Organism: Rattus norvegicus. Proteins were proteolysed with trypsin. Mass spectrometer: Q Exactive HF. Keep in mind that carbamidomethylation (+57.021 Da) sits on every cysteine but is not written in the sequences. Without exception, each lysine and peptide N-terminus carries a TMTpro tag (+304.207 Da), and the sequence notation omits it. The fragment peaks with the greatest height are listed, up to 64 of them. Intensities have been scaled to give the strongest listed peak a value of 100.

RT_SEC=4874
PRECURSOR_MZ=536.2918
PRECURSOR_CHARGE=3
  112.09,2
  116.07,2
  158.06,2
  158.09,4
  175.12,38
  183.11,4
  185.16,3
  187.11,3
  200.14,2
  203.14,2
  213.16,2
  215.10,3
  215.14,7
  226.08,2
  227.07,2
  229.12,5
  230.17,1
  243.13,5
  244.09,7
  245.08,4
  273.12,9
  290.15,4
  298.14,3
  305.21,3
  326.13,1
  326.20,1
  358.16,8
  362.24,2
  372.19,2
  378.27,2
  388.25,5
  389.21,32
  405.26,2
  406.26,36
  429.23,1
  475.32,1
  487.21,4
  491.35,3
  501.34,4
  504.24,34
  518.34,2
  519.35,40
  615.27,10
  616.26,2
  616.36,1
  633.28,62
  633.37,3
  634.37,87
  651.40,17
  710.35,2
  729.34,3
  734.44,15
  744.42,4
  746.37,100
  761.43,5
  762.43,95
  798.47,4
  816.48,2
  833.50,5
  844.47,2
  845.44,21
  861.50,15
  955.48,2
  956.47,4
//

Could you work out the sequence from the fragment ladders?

A neutral mass of 1605.854 Da follows from the precursor at m/z 536.2918 with charge 3+.

y ladder, read from the C-terminal end, beginning with water plus a proton (19.018):
y1 175.12: +156.10 = R
y2 290.15: +115.03 = D
y3 389.21: +99.06 = V
y4 504.24: +115.03 = D
y5 633.28: +129.04 = E
y6 746.37: +113.09 = L/I
y7 845.44: +99.07 = V
The last y ion falls 761.42 short of MH+, which corresponds to a stretch that the mass alone does not identify

Start at 1.007 (a proton) and follow the b series from the N-terminus:
b1 406.26: +405.25 = T with the terminal +304.21
b2 519.35: +113.09 = L/I
b3 634.37: +115.02 = D
b4 762.43: +128.06 = Q
b5 861.50: +99.07 = V

Peptide matched to the spectrum: TLDQVLEDVDR, computed mass 1605.853 Da. The steps do not tell L from I, so the letters chosen there are not shown by the ladders.

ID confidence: confident, 99%
Assigned peaks: 112.09 imm R-NH3 | 158.09 y1-NH3 | 175.12 y1 | 185.16 internal VL-CO | 187.11 internal DV-CO | 213.16 internal VL | 215.10 internal DV | 215.14 internal LE-CO | 227.07 internal ED-H2O | 229.12 internal LD | 243.13 internal LE | 244.09 internal DQ | 245.08 internal ED | 273.12 y2-NH3 | 290.15 y2 | 305.21 tag ion | 358.16 internal LED | 372.19 y3-NH3 | 378.27 a1 | 389.21 y3 | 406.26 b1 | 487.21 y4-NH3 | 491.35 a2 | 501.34 b2-H2O | 504.24 y4 | 519.35 b2 | 615.27 y5-H2O | 616.26 y5-NH3 | 616.36 b3-H2O | 633.28 y5 | 634.37 b3 | 729.34 y6-NH3 | 734.44 a4 | 744.42 b4-H2O | 746.37 y6 | 762.43 b4 | 833.50 a5 | 844.47 b5-NH3 | 845.44 y7 | 861.50 b5 | 955.48 y8-H2O | 956.47 y8-NH3